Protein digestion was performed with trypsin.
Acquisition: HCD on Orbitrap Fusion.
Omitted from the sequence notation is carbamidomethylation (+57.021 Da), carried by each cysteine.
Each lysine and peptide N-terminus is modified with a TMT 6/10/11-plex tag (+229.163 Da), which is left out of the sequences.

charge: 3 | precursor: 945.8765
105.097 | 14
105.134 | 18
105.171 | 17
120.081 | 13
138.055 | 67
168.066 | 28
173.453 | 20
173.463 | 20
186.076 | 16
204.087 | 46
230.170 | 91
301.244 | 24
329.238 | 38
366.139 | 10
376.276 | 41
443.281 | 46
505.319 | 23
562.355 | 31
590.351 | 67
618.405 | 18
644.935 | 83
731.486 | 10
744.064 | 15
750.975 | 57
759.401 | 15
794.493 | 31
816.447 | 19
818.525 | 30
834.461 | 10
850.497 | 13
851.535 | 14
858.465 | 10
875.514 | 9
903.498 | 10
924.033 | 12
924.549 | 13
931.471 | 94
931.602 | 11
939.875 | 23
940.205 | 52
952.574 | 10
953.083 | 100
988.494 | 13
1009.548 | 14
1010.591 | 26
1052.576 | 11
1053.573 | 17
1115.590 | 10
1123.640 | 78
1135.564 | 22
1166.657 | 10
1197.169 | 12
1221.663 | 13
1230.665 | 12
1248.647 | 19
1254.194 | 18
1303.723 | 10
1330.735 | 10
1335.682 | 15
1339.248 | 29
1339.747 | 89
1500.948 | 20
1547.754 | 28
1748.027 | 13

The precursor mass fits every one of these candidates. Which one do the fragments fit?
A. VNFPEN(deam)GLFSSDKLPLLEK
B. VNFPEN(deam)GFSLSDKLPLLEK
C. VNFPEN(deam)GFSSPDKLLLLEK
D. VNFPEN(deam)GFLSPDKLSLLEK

Choice D, VNFPEN(deam)GFLSPDKLSLLEK. Count of matched b and y ions: 22 for A, 21 for B, 18 for C and 27 for D.

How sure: almost certain, 99%
Peak assignments: y(1) (376.28), y(2) (505.32), y(3) (618.41), y(4) (731.49), y(5) (818.53), y(6) (931.60), y(7) 2+ (644.94), y(9) (1500.95), y(9) 2+ (750.98), y(10) 2+ (794.49), y(13) 2+ (953.08), y(14) 2+ (1010.59), y(16) 2+ (1123.64), y(17) 2+ (1197.17), y(18) 2+ (1254.19), b(1) (329.24), b(2) (443.28), b(3) (590.35), b(5) (816.45), b(6) (931.47), b(7) (988.49), b(8) (1135.56), b(9) (1248.65), b(10) (1335.68), b(12) (1547.75), b(14) 2+ (1009.55), b(18) 2+ (1230.67), b(18)-H2O 2+ (1221.66), a(1) (301.24), a(3) (562.36), precursor-H2O 3+ (939.88), precursor-NH3 3+ (940.21), imm(F) (120.08), cleaved tag (230.17)